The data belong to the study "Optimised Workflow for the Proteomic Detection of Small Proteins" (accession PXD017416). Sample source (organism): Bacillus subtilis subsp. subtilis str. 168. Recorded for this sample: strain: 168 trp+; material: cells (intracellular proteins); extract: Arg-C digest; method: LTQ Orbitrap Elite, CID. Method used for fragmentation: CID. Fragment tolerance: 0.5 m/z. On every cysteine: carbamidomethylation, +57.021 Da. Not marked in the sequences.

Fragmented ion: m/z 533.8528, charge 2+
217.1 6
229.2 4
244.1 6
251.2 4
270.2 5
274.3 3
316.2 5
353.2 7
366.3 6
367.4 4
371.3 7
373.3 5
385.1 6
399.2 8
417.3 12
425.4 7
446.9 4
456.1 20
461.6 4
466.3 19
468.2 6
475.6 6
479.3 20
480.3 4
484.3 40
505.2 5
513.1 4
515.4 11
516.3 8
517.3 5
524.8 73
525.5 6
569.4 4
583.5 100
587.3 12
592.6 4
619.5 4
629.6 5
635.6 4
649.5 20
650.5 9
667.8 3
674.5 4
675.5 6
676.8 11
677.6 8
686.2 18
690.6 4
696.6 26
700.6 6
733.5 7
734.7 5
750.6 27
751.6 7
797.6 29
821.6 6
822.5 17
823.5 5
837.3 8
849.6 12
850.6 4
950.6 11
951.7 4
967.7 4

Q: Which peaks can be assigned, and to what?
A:
270.2 → b3
274.3 → y2
353.2 → b4-H2O
371.3 → b4
373.3 → y3
456.1 → y8++
484.3 → b5 or y9++
524.8 → p-H2O++
583.5 → y5
696.6 → y6
797.6 → y7
950.6 → y9-NH3
951.7 → y9-NH3 13C
967.7 → y9

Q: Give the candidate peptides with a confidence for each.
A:
- VGLTLPLVVR | 99%

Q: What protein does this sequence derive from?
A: Succinate--CoA ligase [ADP-forming] subunit beta (sucC, P80886), residues 339 to 348.

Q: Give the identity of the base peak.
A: m/z 583.5 is assigned as y5, that is, the last 5 residues (PLVVR), charge 1+.